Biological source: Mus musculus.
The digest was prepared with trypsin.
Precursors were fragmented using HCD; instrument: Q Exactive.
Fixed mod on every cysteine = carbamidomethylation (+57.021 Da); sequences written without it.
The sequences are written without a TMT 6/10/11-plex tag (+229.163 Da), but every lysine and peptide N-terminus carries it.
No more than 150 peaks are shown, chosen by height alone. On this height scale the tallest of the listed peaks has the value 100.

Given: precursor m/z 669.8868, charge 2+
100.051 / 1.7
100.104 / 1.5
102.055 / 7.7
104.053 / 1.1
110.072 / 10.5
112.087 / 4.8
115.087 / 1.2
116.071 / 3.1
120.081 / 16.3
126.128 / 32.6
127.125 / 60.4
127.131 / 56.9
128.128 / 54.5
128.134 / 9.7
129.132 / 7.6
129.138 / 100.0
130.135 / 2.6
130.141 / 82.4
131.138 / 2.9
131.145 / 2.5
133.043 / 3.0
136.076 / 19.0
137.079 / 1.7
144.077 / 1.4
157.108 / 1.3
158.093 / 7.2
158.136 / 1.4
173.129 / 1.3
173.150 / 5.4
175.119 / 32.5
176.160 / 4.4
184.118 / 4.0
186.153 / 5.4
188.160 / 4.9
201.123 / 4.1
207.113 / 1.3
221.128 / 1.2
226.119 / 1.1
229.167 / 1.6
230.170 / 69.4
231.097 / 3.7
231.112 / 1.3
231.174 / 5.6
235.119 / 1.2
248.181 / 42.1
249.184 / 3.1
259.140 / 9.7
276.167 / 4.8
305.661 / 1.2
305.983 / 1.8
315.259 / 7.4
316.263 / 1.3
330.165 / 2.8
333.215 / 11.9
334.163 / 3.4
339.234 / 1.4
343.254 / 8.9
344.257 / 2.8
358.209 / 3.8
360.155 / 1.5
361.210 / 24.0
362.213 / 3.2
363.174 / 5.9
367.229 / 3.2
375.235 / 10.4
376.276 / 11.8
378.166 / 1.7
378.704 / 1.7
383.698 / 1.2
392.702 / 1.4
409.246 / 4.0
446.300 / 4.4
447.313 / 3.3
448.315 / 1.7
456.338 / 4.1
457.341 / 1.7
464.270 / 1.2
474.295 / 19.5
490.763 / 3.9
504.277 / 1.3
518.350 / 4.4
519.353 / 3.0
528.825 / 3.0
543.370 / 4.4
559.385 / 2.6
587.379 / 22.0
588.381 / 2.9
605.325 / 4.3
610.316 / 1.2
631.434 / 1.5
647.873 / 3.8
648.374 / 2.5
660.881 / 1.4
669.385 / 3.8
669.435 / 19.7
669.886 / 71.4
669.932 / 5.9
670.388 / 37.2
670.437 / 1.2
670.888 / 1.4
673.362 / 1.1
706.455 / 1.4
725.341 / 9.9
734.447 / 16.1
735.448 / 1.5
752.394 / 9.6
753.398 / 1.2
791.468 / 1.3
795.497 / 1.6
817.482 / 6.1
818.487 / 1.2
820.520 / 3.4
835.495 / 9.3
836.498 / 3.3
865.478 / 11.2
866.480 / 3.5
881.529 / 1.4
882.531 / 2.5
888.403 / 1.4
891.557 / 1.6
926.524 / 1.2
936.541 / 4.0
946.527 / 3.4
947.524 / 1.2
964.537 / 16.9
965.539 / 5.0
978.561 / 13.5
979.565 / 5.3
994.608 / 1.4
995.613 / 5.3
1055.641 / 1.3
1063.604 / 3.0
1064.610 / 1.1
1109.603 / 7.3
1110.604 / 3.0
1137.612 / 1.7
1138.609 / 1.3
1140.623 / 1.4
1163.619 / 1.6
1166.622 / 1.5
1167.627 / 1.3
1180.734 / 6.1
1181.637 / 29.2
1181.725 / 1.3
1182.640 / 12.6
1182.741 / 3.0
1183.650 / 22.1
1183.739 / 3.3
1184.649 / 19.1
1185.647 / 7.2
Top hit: MLLFTEVTR [99%]
Molecular formula: C58[13C]4H104N13[15N]O16S; Matched intensity: 69%; Protein: Rab GDP dissociation inhibitor beta (Gdi2, Q61598); Residues: 90-98; Measured neutral mass: 1337.759 Da; Order taken from the database: none
Identified fragments: y1 = 175.119 | y2 = 276.167 | y3 = 375.235 | y4 = 504.277 | y5 = 605.325 | y6 = 752.394 | y7 = 865.478 | y8 = 978.561 | b1 = 361.210 | b2 = 474.295 | b3 = 587.379 | b4 = 734.447 | b5 = 835.495 | b6 = 964.537 | b7 = 1063.604 | y1-H2O = 157.108 | y1-NH3 = 158.093 | y2-NH3 = 259.140 | y3-NH3 = 358.209 | b5-H2O = 817.482 | b6-H2O = 946.527 | a1 = 333.215 | a2 = 446.300 | a3 = 559.385 | a4 = 706.455 | a6 = 936.541 | p-H2O++ = 660.881 | p++ = 669.886 | int(TEV) = 330.165 | int(FTE-H2O) = 360.155 | int(FTE) = 378.166 | imm E = 102.055 | imm M = 104.053 | imm R-NH3 = 112.087 | imm F = 120.081 | intact tag = 230.170 | reporter = 126.128 | reporter = 127.125 | reporter = 127.131 | reporter = 128.128 | reporter = 128.134 | reporter = 129.132 | reporter = 129.138 | reporter = 130.135 | reporter = 130.141 | reporter = 131.138 | reporter = 131.145 | intact tag isotope = 231.174 | b1 isotope = 362.213 | b3 isotope = 588.381 | p++ isotope = 670.388 | p++ 2nd isotope = 670.888 | b4 isotope = 735.448 | y6 isotope = 753.398 | b5-H2O isotope = 818.487 | b5 isotope = 836.498 | y7 isotope = 866.480 | b6-H2O isotope = 947.524 | b6 isotope = 965.539 | y8 isotope = 979.565 | b7 isotope = 1064.610